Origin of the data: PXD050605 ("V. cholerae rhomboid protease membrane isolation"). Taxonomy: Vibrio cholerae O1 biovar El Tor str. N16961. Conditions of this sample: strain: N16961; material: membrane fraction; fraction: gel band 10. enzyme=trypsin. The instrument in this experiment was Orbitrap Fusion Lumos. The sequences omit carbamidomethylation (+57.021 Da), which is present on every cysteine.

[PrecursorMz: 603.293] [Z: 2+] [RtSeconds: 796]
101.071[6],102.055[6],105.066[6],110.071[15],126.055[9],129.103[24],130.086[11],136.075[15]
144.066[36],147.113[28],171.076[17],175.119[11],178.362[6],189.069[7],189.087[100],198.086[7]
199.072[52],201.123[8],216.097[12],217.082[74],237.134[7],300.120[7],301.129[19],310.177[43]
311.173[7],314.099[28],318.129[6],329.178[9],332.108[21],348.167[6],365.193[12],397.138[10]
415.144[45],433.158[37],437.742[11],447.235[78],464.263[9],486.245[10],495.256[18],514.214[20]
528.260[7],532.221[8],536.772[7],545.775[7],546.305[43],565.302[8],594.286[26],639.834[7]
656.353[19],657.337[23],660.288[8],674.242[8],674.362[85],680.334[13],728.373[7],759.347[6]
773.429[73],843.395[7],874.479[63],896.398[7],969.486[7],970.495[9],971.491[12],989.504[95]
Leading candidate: DTDTVQVHYK
Confidence: almost certain, 99%
Mods: none; Bonds covered: 9 of 9; Protein match: Peptidyl-prolyl cis-trans isomerase (VC_0354, Q9KV04); Location: 166-175; Protein's organism: Vibrio cholerae; Neutral mass: 1204.571 Da; Residues whose order the peaks leave open: none
Identified fragments: 189.087 = a2 | 989.504 = y8 | 674.362 = y5 | 447.235 = y3 | 217.082 = b2 | 773.429 = y6 | 874.479 = y7 | 199.072 = b2-H2O | 415.144 = b4-H2O | 310.177 = y2 | 546.305 = y4 | 433.158 = b4 | 147.113 = y1 | 314.099 = b3-H2O | 594.286 = prec-H2O++ | 129.103 = y1-H2O | 657.337 = y5-NH3 | 332.108 = b3 | 514.214 = b5-H2O | 301.129 = internal-HY | 495.256 = y8++ | 136.075 = Y immonium | 110.071 = H immonium | 365.193 = internal-QVH | 971.491 = y8-H2O | 130.086 = y1-NH3 | 437.742 = y7++ | 464.263 = internal-VQVH | 660.288 = b6 | 532.221 = b5 | 201.123 = internal-TV | 528.260 = internal-QVHY | 237.134 = internal-VH | 545.775 = y9++ | 300.120 = internal-TDT-H2O | 536.772 = y9-H2O++ | 759.347 = b7 | 101.071 = Q immonium | 318.129 = internal-TDT